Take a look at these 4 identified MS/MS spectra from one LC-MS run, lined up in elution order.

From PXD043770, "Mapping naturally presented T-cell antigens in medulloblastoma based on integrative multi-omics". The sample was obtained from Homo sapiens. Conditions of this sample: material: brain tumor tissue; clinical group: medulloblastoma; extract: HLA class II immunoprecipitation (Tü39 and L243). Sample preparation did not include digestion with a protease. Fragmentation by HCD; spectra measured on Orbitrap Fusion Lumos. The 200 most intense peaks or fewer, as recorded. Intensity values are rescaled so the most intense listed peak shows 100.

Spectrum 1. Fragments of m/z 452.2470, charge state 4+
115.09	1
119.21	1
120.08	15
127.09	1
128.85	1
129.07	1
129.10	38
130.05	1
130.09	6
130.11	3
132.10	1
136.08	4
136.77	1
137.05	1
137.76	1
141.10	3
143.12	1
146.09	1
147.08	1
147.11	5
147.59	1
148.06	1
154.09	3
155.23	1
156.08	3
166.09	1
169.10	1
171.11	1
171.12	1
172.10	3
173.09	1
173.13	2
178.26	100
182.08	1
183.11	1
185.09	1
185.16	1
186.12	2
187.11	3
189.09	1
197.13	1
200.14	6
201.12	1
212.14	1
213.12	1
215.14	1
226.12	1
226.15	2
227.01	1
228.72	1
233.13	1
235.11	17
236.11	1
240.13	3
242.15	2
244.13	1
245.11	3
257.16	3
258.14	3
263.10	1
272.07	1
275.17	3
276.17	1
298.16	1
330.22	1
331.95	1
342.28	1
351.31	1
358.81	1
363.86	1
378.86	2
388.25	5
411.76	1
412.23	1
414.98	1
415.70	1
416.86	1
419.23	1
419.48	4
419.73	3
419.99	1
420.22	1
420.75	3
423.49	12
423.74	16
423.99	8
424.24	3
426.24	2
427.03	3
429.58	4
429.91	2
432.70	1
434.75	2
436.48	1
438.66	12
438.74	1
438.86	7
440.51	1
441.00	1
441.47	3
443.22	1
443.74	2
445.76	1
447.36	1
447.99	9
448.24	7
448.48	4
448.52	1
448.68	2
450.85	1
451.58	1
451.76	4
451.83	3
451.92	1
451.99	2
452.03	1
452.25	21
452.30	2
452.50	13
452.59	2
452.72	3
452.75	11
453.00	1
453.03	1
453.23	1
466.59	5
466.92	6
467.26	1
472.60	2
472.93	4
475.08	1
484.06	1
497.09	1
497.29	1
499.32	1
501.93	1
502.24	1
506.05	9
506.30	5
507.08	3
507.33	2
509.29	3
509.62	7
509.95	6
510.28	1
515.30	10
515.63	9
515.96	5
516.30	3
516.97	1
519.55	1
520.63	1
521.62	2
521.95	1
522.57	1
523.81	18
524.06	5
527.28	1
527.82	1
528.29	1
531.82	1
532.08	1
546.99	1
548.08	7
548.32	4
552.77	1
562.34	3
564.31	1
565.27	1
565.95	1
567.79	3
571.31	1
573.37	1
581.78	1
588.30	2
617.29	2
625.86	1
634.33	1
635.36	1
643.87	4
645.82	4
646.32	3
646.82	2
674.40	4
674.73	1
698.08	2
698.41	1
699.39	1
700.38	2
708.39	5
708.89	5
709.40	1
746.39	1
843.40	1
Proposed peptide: DFKEYHRSVAGKIQK, probability 0.99
Modified residues: none
Intensity explained: 39%
Peaks accounted for:
mz,ion
129.10,y1-H2O
452.25,precursor 4+
235.11,a2
423.74,y14 4+ 13C
120.08,immonium F
452.50,precursor 4+ 13C
423.49,y14 4+
452.75,precursor 4+ 13C2
515.30,y13 3+
447.99,precursor-NH3 4+
423.99,y14 4+ 13C2
448.24,precursor-NH3 4+ 13C
130.09,y1-NH3
708.89,y12 2+ 13C
147.11,y1
708.39,y12 2+
388.25,y3
136.08,immonium Y
429.58,y11 3+
643.87,y11 2+
645.82,b11 2+
258.14,y2-NH3
646.32,b11 2+ 13C
257.16,y2-H2O
275.17,y2
562.34,y10 2+
130.11,y1-H2O 13C
424.24,y14 4+ 13C3
646.82,b11 2+ 13C2
472.60,y12 3+
429.91,y11 3+ 13C
573.37,y5
453.00,precursor 4+ 13C3
263.10,b2
699.39,y12-H2O 2+
564.31,y14 3+
499.32,y4-NH3
581.78,b9 2+
236.11,a2 13C
635.36,y11-NH3 2+
502.24,b4-H2O

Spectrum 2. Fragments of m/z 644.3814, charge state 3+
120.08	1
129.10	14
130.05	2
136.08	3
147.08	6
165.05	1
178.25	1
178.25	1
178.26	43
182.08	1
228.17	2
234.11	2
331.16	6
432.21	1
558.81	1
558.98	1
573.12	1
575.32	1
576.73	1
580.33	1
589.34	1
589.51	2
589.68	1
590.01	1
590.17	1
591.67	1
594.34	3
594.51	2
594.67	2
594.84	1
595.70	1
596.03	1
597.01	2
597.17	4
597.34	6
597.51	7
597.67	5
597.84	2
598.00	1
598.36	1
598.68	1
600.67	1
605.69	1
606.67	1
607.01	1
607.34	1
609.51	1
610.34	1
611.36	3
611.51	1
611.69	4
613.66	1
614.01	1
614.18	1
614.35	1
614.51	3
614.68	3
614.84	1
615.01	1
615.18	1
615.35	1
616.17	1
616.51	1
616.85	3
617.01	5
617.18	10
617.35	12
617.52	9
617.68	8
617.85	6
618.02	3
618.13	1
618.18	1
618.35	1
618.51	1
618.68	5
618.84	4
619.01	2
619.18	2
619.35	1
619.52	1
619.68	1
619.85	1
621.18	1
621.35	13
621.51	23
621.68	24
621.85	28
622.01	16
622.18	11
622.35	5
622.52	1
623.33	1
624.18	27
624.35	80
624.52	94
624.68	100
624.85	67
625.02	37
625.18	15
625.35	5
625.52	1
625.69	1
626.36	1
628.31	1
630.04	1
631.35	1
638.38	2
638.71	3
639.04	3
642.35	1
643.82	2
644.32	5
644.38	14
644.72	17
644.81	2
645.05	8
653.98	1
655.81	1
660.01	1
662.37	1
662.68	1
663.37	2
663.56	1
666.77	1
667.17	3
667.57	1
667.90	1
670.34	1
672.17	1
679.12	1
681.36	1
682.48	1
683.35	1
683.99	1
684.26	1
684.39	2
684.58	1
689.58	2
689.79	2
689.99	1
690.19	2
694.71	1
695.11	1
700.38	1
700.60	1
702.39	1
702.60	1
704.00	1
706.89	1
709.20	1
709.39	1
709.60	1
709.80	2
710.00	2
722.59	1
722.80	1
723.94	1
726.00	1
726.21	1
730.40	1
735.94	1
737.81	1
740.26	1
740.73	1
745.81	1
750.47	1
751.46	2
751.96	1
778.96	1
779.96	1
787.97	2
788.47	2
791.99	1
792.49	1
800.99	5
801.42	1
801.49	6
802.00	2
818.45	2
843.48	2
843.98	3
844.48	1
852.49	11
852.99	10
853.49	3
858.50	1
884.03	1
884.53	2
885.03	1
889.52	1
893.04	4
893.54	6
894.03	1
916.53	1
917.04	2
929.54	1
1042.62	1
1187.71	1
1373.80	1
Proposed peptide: VKEQIYKLAKKGLTPSQ, probability 0.90
Modified residues: none
Intensity explained: 15%
Peaks accounted for:
mz,ion
644.72,precursor 3+ 13C
644.38,precursor 3+
852.49,y15 2+
852.99,y15 2+ 13C
645.05,precursor 3+ 13C2
893.54,b16 2+ 13C
801.49,b14 2+ 13C
147.08,y1
331.16,y3
800.99,b14 2+
893.04,b16 2+
611.69,y16 3+ 13C
611.36,y16 3+
638.71,precursor-H2O 3+ 13C
136.08,immonium Y
853.49,y15 2+ 13C2
843.98,y15-H2O 2+ 13C
130.05,y1-NH3
802.00,b14 2+ 13C2
228.17,b2
917.04,y16 2+ 13C
843.48,y15-H2O 2+
234.11,y2
638.38,precursor-H2O 3+
788.47,y14 2+ 13C
884.53,b16-H2O 2+ 13C
787.97,y14 2+
791.99,b14-H2O 2+
894.03,b16 2+ 13C2
792.49,b14-H2O 2+ 13C
884.03,b16-H2O 2+
916.53,y16 2+
929.54,y9
723.94,y13 2+
432.21,y4
1042.62,y10
885.03,b16-H2O 2+ 13C2
778.96,y14-H2O 2+
598.36,b5
750.47,b13 2+
889.52,b7
844.48,y15-H2O 2+ 13C2
858.50,y8
730.40,y7

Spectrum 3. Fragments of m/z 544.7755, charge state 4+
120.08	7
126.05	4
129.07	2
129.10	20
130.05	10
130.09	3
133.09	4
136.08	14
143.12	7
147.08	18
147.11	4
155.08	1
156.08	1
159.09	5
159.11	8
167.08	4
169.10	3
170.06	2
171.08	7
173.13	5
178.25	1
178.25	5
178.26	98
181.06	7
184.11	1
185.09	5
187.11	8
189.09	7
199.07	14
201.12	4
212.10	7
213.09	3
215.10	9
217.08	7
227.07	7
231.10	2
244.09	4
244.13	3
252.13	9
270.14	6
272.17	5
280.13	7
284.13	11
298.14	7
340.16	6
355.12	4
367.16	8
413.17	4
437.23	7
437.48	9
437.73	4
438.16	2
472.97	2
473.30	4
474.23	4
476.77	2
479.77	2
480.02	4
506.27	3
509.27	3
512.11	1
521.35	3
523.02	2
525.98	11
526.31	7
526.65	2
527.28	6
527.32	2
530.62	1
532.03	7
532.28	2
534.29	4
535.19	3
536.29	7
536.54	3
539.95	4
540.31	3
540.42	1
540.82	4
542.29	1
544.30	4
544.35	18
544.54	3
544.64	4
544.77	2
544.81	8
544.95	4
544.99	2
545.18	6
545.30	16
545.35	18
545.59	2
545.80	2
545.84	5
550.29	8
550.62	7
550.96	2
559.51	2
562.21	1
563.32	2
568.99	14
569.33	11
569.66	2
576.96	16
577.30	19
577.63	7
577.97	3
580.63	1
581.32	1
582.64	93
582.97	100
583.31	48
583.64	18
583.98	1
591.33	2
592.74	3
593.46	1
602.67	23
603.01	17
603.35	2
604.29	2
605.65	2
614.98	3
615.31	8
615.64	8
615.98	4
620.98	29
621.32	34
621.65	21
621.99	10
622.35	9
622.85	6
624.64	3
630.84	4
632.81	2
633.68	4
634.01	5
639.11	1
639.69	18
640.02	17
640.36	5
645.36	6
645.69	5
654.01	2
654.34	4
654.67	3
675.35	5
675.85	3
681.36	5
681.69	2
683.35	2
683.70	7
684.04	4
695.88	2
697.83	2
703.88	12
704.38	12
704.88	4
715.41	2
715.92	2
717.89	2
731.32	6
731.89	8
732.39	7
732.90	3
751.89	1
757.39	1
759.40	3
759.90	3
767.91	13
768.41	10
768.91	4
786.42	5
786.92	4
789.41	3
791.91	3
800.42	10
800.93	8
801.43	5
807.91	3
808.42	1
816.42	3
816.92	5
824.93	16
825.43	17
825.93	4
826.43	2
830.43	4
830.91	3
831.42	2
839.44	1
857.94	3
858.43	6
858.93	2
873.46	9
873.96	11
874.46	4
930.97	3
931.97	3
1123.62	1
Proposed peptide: ESVDPNQYYKIRSQAIHQ, probability 0.99
Modified residues: none
Intensity explained: 43%
Peaks accounted for:
mz,ion
582.97,y14 3+ 13C
582.64,y14 3+
583.31,y14 3+ 13C2
621.32,y15 3+ 13C
620.98,y15 3+
621.65,y15 3+ 13C2
583.64,y14 3+ 13C3
147.08,y1
825.43,y13 2+ 13C
824.93,y13 2+
136.08,immonium Y
199.07,b2-H2O
767.91,y12 2+
704.38,y11 2+ 13C
703.88,y11 2+
284.13,y2
873.96,y14 2+ 13C
768.41,y12 2+ 13C
130.05,y1-NH3
621.99,y15 3+ 13C3
873.46,y14 2+
622.35,y10 2+
550.29,y13 3+
298.14,b3-H2O
550.62,y13 3+ 13C
189.09,a2
217.08,b2
622.85,y10 2+ 13C
340.16,int. PNQ
816.92,y13-NH3 2+ 13C
825.93,y13 2+ 13C2
704.88,y11 2+ 13C2
874.46,y14 2+ 13C2
413.17,b4-H2O
768.91,y12 2+ 13C2
540.82,y9 2+
816.42,y13-NH3 2+
930.97,y15 2+
759.90,y12-NH3 2+ 13C
759.40,y12-NH3 2+
544.77,precursor 4+
476.77,y8 2+
550.96,y13 3+ 13C2
683.35,y6
654.01,y16 3+
129.07,y1-H2O
826.43,y13 2+ 13C3
839.44,y7

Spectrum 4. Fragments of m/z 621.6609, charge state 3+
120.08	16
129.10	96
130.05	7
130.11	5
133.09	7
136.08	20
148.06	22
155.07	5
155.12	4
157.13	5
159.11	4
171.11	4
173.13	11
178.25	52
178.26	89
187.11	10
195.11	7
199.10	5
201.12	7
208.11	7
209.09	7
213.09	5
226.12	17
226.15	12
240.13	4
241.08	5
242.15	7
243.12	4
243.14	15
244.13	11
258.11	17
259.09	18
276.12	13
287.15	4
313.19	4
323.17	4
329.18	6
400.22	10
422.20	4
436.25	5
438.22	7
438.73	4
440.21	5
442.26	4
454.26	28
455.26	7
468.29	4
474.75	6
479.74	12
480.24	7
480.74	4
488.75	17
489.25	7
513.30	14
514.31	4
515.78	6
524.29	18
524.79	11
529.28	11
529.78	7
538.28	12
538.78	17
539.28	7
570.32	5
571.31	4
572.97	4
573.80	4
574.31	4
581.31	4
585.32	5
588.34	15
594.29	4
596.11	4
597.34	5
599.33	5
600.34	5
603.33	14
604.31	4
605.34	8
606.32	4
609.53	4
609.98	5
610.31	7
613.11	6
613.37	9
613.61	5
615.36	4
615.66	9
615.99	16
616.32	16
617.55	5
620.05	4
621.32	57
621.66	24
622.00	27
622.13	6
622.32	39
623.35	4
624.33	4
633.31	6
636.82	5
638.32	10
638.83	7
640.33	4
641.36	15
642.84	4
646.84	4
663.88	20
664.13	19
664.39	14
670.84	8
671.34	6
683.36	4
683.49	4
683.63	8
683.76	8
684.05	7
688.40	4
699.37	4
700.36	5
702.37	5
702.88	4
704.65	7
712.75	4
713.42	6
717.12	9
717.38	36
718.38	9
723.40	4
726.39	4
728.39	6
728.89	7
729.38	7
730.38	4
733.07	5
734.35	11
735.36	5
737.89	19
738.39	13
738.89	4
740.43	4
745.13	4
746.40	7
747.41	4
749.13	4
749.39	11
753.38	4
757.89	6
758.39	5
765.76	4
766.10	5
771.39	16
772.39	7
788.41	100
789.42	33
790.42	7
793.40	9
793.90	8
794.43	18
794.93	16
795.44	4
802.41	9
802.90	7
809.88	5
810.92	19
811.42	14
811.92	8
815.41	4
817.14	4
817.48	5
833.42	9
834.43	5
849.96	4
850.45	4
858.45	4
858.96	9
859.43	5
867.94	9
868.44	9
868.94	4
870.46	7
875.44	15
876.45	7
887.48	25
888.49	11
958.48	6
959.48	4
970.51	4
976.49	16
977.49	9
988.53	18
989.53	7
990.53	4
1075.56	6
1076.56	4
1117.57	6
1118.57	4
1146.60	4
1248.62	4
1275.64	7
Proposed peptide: KNPKFMETVAEKALQE, probability 0.99
Modified residues: none
Intensity explained: 51%
Peaks accounted for:
mz,ion
788.41,y7
717.38,y6
789.42,y7 13C
622.00,precursor 3+ 13C
887.48,y8
621.66,precursor 3+
148.06,y1
810.92,y14 2+
737.89,b13 2+
259.09,y2-NH3
794.43,b14 2+
988.53,y9
226.12,b2-NH3
488.75,b8 2+
258.11,y2-H2O
615.99,precursor-NH3 3+
794.93,b14 2+ 13C
771.39,y7-NH3
120.08,immonium F
616.32,precursor-NH3 3+ 13C
976.49,b8
243.14,b2
588.34,y5
875.44,b7
811.42,y14 2+ 13C
738.39,b13 2+ 13C
276.12,y2
226.15,int. PK
538.28,b9 2+
479.74,b8-H2O 2+
173.13,int. TV-CO
734.35,int. PKFMET
529.28,b9-H2O 2+
888.49,y8 13C
638.32,b11 2+
400.22,int. AEKA
867.94,y15 2+
868.44,y15 2+ 13C
615.66,precursor-H2O 3+
802.41,y14-NH3 2+
977.49,b8 13C
718.38,y6 13C
811.92,y14 2+ 13C2
201.12,int. TV
989.53,y9 13C
876.45,b7 13C
729.38,b13-H2O 2+ 13C
870.46,y8-NH3
242.15,int. LQ
638.83,b11 2+ 13C
480.24,b8-H2O 2+ 13C
489.25,b8 2+ 13C
772.39,y7-NH3 13C
746.40,b6
529.78,b9-H2O 2+ 13C
790.42,y7 13C2
1275.64,b11
438.22,b7 2+
130.05,y1-H2O
728.89,b13-H2O 2+
329.18,int. AEK
1075.56,b9
633.31,int. PKFME
1117.57,y10
728.39,b6-H2O
958.48,b8-H2O
702.37,b12 2+
700.36,y6-NH3
570.32,y5-H2O
735.36,int. PKFMET 13C
859.43,y15-NH3 2+
171.11,int. VA
738.89,b13 2+ 13C2
959.48,b8-H2O 13C
571.31,y5-NH3
702.88,b12 2+ 13C
1248.62,y11
795.44,b14 2+ 13C2
1146.60,b10
438.73,b7 2+ 13C
868.94,y15 2+ 13C2
574.31,b10 2+ 13C
1076.56,b9 13C
699.37,y6-H2O
858.45,b15 2+
323.17,b3-NH3
970.51,y9-H2O
468.29,b4
615.36,b5
1118.57,y10 13C
480.74,b8-H2O 2+ 13C2
573.80,b10 2+
442.26,int. EKAL
753.38,y13-H2O 2+
313.19,int. ALQ
990.53,y9 13C2